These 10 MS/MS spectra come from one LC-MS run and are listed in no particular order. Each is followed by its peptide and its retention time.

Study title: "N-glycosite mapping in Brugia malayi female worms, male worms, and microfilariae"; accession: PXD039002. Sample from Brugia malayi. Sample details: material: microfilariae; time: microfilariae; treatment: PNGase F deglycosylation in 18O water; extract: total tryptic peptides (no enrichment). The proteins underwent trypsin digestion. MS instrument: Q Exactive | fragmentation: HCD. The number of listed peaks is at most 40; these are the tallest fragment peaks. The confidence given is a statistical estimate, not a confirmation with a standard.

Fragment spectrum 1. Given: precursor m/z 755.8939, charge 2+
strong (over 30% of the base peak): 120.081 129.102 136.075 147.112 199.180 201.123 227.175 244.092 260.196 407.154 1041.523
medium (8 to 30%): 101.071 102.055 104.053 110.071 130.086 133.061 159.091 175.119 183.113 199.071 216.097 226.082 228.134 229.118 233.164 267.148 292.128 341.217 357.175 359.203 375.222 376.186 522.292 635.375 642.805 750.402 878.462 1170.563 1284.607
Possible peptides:
1. LLNEYQDLFDLK [0.99]
Annotated peaks: 120.08 = F immonium | 199.18 = a2 | 244.09 = int. NE | 136.08 = Y immonium | 129.10 = y1-H2O | 260.20 = y2 | 147.11 = y1 | 1041.52 = y8 | 227.18 = b2 | 201.12 = int. DL-CO | 407.15 = int. NEY | 1284.61 = y10 | 130.09 = y1-NH3 | 226.08 = int. NE-H2O | 216.10 = int. NE-CO | 878.46 = y7 | 750.40 = y6 | 229.12 = int. DL | 635.38 = y5 | 375.22 = y3 | 522.29 = y4 | 101.07 = Q immonium | 357.18 = int. LNE | 228.13 = int. LN | 1170.56 = y9 | 102.06 = E immonium | 341.22 = b3 | 642.81 = y10++ | 292.13 = int. YQ | 376.19 = int. DLF
RT (min): 116.6

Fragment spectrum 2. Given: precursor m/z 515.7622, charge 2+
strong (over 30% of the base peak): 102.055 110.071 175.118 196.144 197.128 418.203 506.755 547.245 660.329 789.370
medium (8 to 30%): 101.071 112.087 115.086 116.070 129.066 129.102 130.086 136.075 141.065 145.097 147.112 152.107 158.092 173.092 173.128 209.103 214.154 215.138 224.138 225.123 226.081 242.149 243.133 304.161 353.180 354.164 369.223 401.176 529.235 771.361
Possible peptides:
1. QLELENER [0.99]
Annotated peaks: 506.76 = p-H2O++ | 789.37 = y6 | 660.33 = y5 | 175.12 = y1 | 547.25 = y4 | 102.06 = E immonium | 418.20 = y3 | 225.12 = b2-NH3 | 214.15 = a2 | 224.14 = b2-H2O | 354.16 = b3-NH3 | 215.14 = int. LE-CO | 101.07 = a1 | 771.36 = y6-H2O | 401.18 = y3-NH3 | 158.09 = y1-NH3 | 353.18 = b3-H2O | 529.24 = y4-H2O | 243.13 = int. LE | 304.16 = y2 | 112.09 = R-NH3 immonium | 242.15 = b2
RT (min): 33.9

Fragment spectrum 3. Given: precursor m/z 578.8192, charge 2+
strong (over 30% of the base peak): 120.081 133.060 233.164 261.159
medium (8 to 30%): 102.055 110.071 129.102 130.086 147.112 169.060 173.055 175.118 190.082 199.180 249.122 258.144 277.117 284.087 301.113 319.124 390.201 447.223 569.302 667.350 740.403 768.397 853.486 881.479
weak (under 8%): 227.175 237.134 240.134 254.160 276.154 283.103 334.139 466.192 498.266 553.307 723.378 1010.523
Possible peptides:
1. RPELGNTLEK [0.99]
Annotated peaks: 129.10 = y1-H2O | 130.09 = y1-NH3 | 147.11 = y1 | 768.40 = b7 | 258.14 = y2-H2O | 740.40 = a7 | 667.35 = b6 | 102.06 = E immonium | 881.48 = b8 | 853.49 = a8 | 1010.52 = b9 | 553.31 = b5 | 254.16 = b2 | 237.13 = b2-NH3 | 276.15 = y2
RT (min): 31.1

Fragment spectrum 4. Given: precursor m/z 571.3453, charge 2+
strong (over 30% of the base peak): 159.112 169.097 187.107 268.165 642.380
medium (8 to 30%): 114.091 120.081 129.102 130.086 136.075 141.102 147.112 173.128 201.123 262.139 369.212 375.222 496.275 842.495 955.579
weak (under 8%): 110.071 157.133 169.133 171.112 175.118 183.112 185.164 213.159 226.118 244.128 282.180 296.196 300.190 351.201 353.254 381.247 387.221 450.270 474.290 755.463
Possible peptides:
1. SVISIPAVLDK [0.99]
Annotated peaks: 159.11 = a2 | 169.10 = b2-H2O | 642.38 = y6 | 187.11 = b2 | 268.17 = int. PAV | 842.50 = y8 | 955.58 = y9 | 375.22 = y3 | 262.14 = y2 | 201.12 = int. IS | 129.10 = y1-H2O | 369.21 = b4-H2O | 147.11 = y1 | 173.13 = int. IS-CO | 130.09 = y1-NH3 | 496.28 = int. PAVLD | 474.29 = y4 | 755.46 = y7 | 381.25 = int. IPAV | 300.19 = b3 | 183.11 = int. IS-H2O | 282.18 = b3-H2O | 171.11 = int. AV | 213.16 = int. VI | 185.16 = int. VI-CO | 244.13 = y2-H2O | 387.22 = b4
RT (min): 82.9

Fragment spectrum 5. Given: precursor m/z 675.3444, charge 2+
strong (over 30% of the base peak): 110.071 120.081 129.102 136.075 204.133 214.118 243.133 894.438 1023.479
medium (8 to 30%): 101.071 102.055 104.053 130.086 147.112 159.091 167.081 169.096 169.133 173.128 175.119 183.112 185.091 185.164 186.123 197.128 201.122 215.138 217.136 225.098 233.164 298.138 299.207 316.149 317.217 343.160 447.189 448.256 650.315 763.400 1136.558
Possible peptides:
1. GGVIEMLSDMIGK [0.99]
Annotated peaks: 214.12 = b3 | 1023.48 = y9 | 129.10 = y1-H2O | 204.13 = y2 | 894.44 = y8 | 763.40 = y7 | 650.32 = y6 | 104.05 = M immonium | 102.06 = E immonium | 147.11 = y1 | 317.22 = y3 | 316.15 = int. LSD | 130.09 = y1-NH3 | 448.26 = y4 | 186.12 = a3 | 299.21 = y3-H2O | 298.14 = int. LSD-H2O | 1136.56 = y10 | 447.19 = int. MLSD
RT (min): 148.3

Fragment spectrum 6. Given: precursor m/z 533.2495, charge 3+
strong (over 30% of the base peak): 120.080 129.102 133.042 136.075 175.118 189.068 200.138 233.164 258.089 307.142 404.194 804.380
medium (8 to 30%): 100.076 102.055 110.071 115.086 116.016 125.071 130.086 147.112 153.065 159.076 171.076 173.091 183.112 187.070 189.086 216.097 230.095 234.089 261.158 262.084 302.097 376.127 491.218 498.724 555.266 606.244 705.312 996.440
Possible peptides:
1. C[Carbamidomethyl]TNLLGEDYKPC[Carbamidomethyl]K [0.99]
Annotated peaks: 129.10 = y1-H2O | 404.19 = y3 | 136.08 = Y immonium | 133.04 = a1 | 307.14 = y2 | 102.06 = E immonium | 234.09 = a2 | 262.08 = b2 | 996.44 = y8 | 302.10 = int. GED | 498.72 = y8++ | 147.11 = y1 | 555.27 = y9++ | 130.09 = y1-NH3 | 376.13 = b3
RT (min): 44.1

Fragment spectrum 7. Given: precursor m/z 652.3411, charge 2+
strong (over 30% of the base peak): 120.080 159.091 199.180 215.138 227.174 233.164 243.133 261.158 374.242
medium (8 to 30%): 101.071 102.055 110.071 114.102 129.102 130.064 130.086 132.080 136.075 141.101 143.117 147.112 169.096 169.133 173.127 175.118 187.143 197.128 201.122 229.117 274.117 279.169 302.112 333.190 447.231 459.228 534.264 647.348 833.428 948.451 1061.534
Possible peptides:
1. LELDWLSNWK [0.90]
Annotated peaks: 159.09 = W immonium | 215.14 = a2 | 243.13 = b2 | 129.10 = y1-H2O | 1061.53 = y8 | 102.06 = E immonium | 647.35 = y5 | 534.26 = y4 | 948.45 = y7 | 833.43 = y6 | 333.19 = y2 | 147.11 = y1 | 130.09 = y1-NH3 | 447.23 = y3
RT (min): 127.3

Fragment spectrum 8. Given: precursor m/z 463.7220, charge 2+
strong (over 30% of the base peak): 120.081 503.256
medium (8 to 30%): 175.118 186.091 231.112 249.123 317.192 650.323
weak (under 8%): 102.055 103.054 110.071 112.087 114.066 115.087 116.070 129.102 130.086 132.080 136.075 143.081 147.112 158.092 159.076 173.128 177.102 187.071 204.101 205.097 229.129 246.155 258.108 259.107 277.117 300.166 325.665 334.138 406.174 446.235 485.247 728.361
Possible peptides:
1. EFFGEAAR [0.99]
Annotated peaks: 120.08 = F immonium | 503.26 = y5 | 650.32 = y6 | 249.12 = a2 | 175.12 = y1 | 317.19 = y3 | 158.09 = y1-NH3 | 187.07 = int. GE | 446.24 = y4 | 205.10 = int. FG | 102.06 = a1 | 258.11 = int. GEA | 325.67 = y6++ | 229.13 = y2-NH3 | 115.09 = int. AA-CO | 334.14 = int. FGE | 246.16 = y2 | 277.12 = b2 | 112.09 = R-NH3 immonium | 485.25 = y5-H2O | 177.10 = int. FG-CO | 259.11 = b2-H2O | 300.17 = y3-NH3 | 159.08 = int. GE-CO | 143.08 = int. AA | 406.17 = b3-H2O
RT (min): 42.1

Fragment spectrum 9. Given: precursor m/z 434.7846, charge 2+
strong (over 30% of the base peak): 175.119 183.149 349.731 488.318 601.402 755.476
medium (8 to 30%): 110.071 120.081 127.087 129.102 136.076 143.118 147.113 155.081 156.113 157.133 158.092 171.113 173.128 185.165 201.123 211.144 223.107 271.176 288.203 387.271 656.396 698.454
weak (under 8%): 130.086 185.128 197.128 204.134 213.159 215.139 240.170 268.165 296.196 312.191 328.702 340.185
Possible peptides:
1. LGPITVIR [0.99]
Annotated peaks: 488.32 = y4 | 183.15 = int. PI-CO | 349.73 = y6++ | 175.12 = y1 | 601.40 = y5 | 755.48 = y7 | 201.12 = int. TV | 127.09 = int. GP-CO | 211.14 = int. PI | 155.08 = int. GP | 173.13 = int. TV-CO | 698.45 = y6 | 271.18 = y2-NH3 | 185.17 = int. VI-CO | 387.27 = y3 | 143.12 = a2 | 158.09 = y1-NH3 | 288.20 = y2 | 171.11 = b2 | 268.17 = b3 | 213.16 = int. VI | 240.17 = a3 | 197.13 = int. IT-H2O | 312.19 = int. PIT | 215.14 = int. IT
RT (min): 58.2

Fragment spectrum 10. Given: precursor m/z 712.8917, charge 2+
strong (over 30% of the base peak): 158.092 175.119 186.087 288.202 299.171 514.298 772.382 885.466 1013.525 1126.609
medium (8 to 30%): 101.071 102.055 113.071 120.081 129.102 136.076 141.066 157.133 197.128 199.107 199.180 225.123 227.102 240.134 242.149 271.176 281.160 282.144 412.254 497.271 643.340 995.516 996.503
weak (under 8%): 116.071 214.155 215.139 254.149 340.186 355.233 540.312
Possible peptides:
1. NALLQIEEPELR [0.99]
Annotated peaks: 299.17 = b3 | 158.09 = a2 | 514.30 = y4 | 186.09 = b2 | 772.38 = y6 | 885.47 = y7 | 1013.53 = y8 | 288.20 = y2 | 1126.61 = y9 | 175.12 = y1 | 643.34 = y5 | 271.18 = a3 | 227.10 = int. EP | 242.15 = int. LQ | 282.14 = b3-NH3 | 281.16 = b3-H2O | 996.50 = y8-NH3 | 412.25 = b4 | 497.27 = y4-NH3 | 102.06 = E immonium | 199.11 = int. EP-CO | 995.52 = y8-H2O | 101.07 = Q immonium | 214.16 = int. LQ-CO | 355.23 = int. LLQ | 340.19 = int. PEL | 540.31 = b5
RT (min): 81.1